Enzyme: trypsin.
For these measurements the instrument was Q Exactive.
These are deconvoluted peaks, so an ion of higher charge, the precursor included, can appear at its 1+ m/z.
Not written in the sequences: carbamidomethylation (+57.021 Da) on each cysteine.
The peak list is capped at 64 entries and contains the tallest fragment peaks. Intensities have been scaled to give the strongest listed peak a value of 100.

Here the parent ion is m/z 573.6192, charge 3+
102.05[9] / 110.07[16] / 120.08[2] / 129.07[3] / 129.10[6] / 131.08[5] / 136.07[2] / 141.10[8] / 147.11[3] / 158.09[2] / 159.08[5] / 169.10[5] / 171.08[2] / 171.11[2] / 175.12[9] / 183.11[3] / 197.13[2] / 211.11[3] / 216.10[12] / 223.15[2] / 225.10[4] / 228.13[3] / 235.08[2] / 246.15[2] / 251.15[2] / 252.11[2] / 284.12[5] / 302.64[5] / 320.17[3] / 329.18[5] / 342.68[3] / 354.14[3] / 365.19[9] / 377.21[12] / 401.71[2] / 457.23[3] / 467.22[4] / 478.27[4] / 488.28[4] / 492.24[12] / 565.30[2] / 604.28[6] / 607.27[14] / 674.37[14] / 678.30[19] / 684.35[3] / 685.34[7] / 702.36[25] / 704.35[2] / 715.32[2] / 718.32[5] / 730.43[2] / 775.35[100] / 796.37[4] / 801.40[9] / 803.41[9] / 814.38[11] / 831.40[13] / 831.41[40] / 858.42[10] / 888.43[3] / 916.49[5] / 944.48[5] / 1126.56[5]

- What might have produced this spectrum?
  LNHISHEIPADDTTR [firm]

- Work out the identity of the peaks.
  y1+ at 175.12 | y3+ at 377.21 | y4+ at 492.24 | y5+ at 607.27 | y6+ at 678.30 | y7+ at 775.35 | y8+ at 888.43 | b2+ at 228.13 | b3+ at 365.19 | b4+ at 478.27 | b6+ at 702.36 | b7+ at 831.41 | b8+ at 944.48 | y1-NH3+ at 158.09 | b2-NH3+ at 211.11 | b6-H2O+ at 684.35 | b6-NH3+ at 685.34 | b6-H2O++ at 342.68 | b7-NH3+ at 814.38 | a6+ at 674.37 | a7+ at 803.41 | a8+ at 916.49 | PA-CO internal at 141.10 | PA internal at 169.10 | HI-CO internal at 223.15 | SH internal at 225.10 | HI internal at 251.15 | NH internal at 252.11 | PAD internal at 284.12 | SHE internal at 354.14 | ISHE internal at 467.22 | imm(E) at 102.05 | imm(H) at 110.07

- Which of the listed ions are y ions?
  y1, y3, y4, y5, y6, y7 and y8.

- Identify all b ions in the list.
  b2, b3, b4, b6, b7 and b8.